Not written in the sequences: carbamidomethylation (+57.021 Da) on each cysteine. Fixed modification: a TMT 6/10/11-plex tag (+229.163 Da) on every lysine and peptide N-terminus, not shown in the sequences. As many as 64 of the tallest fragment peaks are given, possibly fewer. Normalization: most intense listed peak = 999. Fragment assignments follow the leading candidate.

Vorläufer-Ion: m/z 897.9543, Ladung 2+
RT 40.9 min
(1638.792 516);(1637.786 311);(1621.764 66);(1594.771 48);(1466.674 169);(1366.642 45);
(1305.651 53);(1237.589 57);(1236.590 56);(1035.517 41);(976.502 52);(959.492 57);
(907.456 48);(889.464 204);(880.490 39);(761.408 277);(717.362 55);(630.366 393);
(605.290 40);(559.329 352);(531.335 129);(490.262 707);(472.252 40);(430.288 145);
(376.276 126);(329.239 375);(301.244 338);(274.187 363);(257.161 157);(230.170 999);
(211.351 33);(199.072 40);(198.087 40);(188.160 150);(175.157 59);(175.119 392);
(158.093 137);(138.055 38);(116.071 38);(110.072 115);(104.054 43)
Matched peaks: imm M 104.054, y1-NH3 158.093, y1 175.119, cleaved tag 230.170, y2-NH3 257.161, y2 274.187, a1 301.244, b1 329.239, b2 430.288, y4-H2O 472.252, y4 490.262, a3 531.335, b3 559.329, y5 605.290, b4 630.366, b5 761.408, b6 889.464, b7 976.502, y11 1236.590, y11 13C 1237.589, b10 1305.651, y13 1466.674
Top candidate: VTEAMQSTLDSEVR (confident)
Elemental formula: C71[13C]4H128N19[15N]O28S
Calculated mass: 1793.9032 Da
Bonds covered: 11 of 13
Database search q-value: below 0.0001
Residues the ladder does not order: T8-L9, S11-E12

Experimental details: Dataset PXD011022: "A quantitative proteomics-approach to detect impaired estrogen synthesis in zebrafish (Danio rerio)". Origin (species): Danio rerio. Sample conditions: material: testis; time: 21 days exposure. The peptides result from digestion with trypsin. The instrument used was Q Exactive.